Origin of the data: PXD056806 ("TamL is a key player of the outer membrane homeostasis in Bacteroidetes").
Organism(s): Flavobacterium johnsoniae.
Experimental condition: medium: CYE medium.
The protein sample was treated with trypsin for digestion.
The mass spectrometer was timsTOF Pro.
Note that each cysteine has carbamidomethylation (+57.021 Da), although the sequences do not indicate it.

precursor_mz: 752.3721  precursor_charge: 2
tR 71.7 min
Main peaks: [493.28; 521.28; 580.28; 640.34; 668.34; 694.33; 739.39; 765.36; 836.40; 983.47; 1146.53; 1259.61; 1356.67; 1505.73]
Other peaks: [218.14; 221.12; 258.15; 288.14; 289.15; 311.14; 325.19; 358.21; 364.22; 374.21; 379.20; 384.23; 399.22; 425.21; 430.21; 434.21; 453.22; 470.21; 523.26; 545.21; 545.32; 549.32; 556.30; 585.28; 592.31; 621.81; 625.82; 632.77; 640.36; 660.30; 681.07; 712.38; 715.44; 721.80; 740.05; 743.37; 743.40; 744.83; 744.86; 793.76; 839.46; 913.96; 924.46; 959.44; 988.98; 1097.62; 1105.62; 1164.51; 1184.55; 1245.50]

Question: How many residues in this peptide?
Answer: 13 residues.

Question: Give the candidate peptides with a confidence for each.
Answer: FPIYFAANGSNFR
Estimated confidence: very strong, 99%

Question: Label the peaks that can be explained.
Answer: y4+ (523.26); y5+ (580.28); y6+ (694.33); y7+ (765.36); y8+ (836.40); y9+ (983.47); y10+ (1146.53); y11+ (1259.61); y12+ (1356.67); b3+ (358.21); b4+ (521.28); b5+ (668.34); b6+ (739.39); b8+ (924.46); a4+ (493.28); precursor-H2O++ (743.37); internal PIY (374.21); internal YFAA (453.22); internal PIYFA (592.31)

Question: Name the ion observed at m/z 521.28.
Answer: The identity of the m/z 521.28 peak is b4+: the first 4 residues (FPIY), charge 1+.